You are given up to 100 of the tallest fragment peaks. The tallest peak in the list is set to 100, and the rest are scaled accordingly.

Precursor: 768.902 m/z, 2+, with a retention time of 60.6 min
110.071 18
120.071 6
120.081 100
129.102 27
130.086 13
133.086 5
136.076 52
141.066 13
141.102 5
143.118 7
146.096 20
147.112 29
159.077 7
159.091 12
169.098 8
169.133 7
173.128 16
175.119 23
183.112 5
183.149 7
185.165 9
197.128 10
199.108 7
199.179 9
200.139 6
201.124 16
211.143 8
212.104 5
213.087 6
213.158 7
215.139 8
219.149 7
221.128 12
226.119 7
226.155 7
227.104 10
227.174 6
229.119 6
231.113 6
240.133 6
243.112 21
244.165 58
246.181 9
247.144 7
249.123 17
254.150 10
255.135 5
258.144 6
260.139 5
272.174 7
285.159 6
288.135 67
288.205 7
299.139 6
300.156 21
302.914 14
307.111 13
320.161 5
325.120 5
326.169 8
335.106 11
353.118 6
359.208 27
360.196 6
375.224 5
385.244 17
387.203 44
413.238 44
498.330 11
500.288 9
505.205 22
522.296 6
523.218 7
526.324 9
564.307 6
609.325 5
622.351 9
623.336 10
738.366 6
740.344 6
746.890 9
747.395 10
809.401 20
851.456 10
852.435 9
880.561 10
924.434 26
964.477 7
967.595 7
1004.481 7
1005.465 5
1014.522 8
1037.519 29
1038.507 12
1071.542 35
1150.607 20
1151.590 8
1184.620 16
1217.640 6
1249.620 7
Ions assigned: y1 147.112, y2 246.181, y3 375.224, y4 522.296, y5 623.336, y7 809.401, y8 924.434, y9 1037.519, y10 1150.607, b2 141.066, b3 288.135, b4 387.203, b5 500.288, y1-H2O 129.102, y1-NH3 130.086, a3 260.139, a4 359.208, immonium F 120.081
Rank 1: [Delta:H(2)C(2)]-GGFVLLDGETFEVK - 0.90
Modified residues: an acetaldehyde adduct on the N-terminus
Intensity explained: 34%
Observed mass: 1535.789 Da
Residues the ladder does not order: G1-G2, G8-E9

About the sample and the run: Organism of origin: Homo sapiens. Digested with trypsin. These are HCD spectra acquired on Orbitrap Fusion Lumos.